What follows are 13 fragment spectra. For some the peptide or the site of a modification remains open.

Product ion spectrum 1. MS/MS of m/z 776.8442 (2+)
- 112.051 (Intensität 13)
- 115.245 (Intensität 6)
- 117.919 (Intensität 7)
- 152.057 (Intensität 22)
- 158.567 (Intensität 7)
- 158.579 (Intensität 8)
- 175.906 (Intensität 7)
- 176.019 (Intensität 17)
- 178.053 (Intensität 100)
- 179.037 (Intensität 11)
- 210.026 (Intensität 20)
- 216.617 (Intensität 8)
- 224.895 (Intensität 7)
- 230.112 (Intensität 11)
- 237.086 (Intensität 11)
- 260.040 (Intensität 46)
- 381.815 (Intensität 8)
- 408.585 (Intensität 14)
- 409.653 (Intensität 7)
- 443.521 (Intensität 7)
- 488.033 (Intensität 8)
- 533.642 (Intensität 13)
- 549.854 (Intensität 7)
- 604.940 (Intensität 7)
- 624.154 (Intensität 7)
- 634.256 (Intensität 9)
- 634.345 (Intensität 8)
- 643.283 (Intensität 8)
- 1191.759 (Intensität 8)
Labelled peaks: no ion series assigned
Shortlist: none found

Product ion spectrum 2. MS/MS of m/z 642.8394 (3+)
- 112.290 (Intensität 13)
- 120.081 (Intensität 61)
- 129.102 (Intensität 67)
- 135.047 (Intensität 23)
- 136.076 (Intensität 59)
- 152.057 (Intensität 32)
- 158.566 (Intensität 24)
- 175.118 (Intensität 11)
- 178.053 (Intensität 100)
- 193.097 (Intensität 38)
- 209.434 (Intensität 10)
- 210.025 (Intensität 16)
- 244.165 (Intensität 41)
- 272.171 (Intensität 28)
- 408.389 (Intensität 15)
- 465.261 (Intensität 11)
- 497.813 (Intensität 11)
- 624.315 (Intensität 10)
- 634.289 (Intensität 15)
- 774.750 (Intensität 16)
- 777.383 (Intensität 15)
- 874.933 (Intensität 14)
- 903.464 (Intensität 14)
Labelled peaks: no ion series assigned
Shortlist: unidentified

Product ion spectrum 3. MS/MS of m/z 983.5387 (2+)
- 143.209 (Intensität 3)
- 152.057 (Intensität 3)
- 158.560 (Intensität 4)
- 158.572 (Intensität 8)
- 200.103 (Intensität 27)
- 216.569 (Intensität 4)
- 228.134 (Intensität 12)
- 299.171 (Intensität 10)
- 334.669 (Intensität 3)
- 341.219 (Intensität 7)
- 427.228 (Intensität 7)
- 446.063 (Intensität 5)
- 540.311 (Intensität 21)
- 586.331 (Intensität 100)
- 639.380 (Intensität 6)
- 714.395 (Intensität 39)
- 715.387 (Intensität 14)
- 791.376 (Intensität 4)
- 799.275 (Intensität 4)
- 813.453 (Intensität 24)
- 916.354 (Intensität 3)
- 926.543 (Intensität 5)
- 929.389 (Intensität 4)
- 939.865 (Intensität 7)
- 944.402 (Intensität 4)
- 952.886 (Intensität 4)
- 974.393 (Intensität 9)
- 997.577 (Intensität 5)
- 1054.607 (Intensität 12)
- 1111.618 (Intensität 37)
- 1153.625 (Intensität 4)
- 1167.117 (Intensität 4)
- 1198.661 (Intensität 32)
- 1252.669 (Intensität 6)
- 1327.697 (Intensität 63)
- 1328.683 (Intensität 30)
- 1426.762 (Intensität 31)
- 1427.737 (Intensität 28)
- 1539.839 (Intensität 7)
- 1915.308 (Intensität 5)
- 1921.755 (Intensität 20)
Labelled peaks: no ion series assigned
Shortlist: unassigned

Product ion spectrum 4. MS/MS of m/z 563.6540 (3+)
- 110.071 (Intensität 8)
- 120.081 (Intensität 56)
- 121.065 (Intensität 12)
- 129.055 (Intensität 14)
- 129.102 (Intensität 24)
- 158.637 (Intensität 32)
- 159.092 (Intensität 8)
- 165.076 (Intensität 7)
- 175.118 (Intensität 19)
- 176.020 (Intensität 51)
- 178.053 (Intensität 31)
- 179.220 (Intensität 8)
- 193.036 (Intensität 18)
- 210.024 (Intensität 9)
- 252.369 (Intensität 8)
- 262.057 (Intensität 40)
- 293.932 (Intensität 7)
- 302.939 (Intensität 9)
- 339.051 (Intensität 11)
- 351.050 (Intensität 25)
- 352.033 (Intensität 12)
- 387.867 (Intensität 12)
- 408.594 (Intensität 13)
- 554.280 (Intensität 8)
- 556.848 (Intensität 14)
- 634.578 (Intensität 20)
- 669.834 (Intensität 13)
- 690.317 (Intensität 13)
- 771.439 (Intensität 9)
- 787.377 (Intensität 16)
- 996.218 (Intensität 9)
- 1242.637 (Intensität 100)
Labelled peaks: no ion series assigned
Shortlist: not identified

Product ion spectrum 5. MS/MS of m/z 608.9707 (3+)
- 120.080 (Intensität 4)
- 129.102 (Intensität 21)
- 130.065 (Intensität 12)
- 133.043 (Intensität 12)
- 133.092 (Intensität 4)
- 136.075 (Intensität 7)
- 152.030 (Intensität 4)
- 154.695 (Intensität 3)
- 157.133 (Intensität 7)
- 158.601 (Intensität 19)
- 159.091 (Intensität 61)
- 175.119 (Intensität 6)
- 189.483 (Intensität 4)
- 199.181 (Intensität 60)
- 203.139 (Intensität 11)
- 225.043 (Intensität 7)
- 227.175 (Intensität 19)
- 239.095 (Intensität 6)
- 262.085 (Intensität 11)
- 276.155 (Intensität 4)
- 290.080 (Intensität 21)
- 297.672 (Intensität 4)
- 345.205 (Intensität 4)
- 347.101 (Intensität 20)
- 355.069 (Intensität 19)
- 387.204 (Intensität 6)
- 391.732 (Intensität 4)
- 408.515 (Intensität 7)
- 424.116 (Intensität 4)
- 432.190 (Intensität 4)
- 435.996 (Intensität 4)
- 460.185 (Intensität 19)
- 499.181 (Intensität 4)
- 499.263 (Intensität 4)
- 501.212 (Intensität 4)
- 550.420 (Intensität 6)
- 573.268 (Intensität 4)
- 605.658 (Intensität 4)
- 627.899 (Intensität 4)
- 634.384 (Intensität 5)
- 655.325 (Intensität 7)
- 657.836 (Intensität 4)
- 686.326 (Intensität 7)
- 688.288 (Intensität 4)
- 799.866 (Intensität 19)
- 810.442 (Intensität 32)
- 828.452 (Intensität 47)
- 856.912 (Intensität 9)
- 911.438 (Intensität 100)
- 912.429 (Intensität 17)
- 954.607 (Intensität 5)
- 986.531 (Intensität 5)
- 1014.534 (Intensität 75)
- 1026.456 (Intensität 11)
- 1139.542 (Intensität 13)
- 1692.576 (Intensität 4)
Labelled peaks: no ion series assigned
Shortlist: no confident match

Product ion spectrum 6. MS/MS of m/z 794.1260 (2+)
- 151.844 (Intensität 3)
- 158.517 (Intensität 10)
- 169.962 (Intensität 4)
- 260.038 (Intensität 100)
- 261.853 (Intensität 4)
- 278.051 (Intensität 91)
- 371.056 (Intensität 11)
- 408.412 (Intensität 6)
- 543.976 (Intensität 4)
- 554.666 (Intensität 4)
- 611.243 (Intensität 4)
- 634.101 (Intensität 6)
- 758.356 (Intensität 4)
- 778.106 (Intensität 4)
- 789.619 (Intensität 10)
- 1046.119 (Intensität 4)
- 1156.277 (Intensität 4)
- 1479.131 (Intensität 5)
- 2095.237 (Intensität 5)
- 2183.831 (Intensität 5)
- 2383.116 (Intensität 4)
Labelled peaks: no ion series assigned
Shortlist: unassigned

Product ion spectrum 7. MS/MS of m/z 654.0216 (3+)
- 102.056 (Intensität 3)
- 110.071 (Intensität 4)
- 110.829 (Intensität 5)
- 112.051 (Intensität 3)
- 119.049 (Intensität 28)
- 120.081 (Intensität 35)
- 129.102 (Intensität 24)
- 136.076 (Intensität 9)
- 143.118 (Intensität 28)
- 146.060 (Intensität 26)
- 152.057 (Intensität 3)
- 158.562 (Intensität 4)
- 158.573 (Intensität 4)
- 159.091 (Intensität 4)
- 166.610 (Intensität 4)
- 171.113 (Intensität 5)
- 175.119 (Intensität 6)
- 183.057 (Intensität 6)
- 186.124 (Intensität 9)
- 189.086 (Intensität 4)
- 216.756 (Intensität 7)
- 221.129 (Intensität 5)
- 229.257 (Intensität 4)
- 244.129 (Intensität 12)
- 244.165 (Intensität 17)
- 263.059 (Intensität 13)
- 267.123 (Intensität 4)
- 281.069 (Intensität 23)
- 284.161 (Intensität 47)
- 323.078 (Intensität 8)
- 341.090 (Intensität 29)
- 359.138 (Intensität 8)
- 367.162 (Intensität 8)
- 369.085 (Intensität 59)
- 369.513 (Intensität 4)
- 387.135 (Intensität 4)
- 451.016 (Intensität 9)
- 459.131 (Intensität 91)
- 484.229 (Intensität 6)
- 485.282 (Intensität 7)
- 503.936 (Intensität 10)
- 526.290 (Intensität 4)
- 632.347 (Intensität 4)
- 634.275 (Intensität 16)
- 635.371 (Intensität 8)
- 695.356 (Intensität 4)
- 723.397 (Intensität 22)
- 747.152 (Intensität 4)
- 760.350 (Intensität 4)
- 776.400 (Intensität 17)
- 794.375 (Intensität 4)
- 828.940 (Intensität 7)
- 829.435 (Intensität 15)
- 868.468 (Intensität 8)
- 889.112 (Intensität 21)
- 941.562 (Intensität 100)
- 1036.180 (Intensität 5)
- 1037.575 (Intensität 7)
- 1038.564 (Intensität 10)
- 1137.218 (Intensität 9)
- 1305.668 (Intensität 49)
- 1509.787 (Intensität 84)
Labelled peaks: no ion series assigned
Shortlist: no peptide assigned

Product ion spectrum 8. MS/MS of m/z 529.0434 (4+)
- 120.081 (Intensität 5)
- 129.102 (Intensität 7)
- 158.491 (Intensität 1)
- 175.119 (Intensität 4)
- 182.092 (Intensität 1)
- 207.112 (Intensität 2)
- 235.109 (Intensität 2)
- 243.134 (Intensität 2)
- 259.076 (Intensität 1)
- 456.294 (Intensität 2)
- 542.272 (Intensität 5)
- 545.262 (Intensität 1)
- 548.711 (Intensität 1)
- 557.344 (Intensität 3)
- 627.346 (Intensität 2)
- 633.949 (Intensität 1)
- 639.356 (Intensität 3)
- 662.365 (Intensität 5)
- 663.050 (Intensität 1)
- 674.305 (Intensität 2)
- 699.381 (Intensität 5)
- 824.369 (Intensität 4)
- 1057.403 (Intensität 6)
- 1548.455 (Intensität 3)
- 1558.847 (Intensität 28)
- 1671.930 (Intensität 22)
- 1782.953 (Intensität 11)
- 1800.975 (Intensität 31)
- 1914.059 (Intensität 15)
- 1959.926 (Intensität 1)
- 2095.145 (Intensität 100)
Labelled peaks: no ion series assigned
Shortlist: unassigned

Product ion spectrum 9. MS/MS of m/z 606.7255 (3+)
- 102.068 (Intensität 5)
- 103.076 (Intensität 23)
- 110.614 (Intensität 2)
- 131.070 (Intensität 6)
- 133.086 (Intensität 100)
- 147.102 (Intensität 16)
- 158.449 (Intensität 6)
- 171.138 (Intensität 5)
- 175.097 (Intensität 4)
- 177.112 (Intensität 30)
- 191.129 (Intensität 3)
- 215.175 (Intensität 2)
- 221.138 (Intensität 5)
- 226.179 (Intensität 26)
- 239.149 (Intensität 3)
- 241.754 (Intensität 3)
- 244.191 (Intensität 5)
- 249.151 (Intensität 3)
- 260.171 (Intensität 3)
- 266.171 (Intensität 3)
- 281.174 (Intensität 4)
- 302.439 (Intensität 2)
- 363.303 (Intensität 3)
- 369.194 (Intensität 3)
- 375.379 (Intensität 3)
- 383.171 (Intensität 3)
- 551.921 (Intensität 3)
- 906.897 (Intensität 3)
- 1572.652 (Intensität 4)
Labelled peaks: no ion series assigned
Shortlist: no confident match

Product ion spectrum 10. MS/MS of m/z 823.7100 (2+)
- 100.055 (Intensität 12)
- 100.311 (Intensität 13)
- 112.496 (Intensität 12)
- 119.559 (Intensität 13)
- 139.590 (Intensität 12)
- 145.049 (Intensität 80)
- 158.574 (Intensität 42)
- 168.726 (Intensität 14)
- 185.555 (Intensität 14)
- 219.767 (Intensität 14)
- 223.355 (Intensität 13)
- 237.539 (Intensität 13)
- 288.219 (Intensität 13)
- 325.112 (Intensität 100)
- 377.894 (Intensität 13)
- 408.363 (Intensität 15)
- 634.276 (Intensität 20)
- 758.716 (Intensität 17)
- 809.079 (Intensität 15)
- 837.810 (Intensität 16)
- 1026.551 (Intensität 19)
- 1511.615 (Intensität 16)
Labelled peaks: no ion series assigned
Shortlist: unassigned

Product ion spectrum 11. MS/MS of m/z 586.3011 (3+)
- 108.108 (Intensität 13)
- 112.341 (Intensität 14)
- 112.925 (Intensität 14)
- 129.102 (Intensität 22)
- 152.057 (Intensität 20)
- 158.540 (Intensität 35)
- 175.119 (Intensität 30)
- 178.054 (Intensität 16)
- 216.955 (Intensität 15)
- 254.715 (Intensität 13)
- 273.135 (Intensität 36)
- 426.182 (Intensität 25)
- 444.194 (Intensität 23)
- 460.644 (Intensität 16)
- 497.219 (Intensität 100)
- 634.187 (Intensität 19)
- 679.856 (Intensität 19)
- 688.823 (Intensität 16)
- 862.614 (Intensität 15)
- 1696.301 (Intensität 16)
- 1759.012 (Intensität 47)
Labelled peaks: no ion series assigned
Shortlist: not identified

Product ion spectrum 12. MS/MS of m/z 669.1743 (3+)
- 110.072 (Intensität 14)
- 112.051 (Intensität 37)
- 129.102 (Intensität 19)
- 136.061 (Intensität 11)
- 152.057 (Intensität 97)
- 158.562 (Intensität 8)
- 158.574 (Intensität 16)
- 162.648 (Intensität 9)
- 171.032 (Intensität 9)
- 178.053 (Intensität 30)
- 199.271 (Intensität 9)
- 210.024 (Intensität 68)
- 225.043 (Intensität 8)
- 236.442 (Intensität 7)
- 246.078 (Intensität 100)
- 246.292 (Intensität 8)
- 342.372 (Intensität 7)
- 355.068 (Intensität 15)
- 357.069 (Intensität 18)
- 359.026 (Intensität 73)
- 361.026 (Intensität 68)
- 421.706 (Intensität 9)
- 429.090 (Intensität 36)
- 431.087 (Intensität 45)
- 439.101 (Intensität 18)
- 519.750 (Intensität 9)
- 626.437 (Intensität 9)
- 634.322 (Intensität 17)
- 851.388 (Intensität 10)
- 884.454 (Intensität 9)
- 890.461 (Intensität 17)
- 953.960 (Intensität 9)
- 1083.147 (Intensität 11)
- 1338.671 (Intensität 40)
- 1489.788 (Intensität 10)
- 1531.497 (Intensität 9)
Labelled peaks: no ion series assigned
Shortlist: unidentified

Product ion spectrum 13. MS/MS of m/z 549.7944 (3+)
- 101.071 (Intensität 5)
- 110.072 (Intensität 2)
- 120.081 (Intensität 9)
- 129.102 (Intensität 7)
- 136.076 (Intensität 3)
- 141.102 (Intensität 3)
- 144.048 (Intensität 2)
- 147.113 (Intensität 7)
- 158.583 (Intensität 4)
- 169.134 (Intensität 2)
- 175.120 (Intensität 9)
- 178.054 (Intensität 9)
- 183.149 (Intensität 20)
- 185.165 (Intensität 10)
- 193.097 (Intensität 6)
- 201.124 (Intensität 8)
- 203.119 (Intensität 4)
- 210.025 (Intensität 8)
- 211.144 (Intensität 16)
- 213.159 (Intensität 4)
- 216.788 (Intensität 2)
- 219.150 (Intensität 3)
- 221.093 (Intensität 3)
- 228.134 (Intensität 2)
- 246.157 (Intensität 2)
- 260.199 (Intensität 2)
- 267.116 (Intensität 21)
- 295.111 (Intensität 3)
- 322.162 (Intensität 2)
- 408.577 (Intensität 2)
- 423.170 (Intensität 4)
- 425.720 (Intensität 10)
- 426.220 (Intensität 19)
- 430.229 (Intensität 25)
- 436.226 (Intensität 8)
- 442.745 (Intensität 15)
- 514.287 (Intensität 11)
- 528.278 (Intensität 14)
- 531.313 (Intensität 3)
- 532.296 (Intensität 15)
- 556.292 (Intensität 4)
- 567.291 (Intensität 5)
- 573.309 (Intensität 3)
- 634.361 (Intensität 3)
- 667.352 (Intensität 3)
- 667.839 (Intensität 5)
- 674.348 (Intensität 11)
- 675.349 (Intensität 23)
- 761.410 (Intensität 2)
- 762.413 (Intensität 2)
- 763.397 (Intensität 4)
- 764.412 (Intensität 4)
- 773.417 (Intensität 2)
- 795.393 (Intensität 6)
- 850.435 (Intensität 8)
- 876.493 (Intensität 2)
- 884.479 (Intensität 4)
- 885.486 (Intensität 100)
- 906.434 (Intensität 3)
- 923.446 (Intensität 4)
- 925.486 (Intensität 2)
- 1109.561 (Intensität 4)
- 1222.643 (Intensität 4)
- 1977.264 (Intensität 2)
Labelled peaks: no ion series assigned
Shortlist: unknown

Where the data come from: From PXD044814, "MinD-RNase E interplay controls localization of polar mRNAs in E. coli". Sample origin: Escherichia coli. Minicells purified and lysed; anti-GFP pull-down of MS2-GFP-bound mRNA-protein complexes; on-bead trypsin digestion, C18 stage tips; nano-UPLC (Easy-nLC1000) 240-min gradient on Q Exactive Plus, HCD; MaxQuant/Perseus analysis. Digest: trypsin. Spectrometer: Q Exactive Plus. Where isotope peaks gave a fragment's charge, it was converted to its singly charged m/z.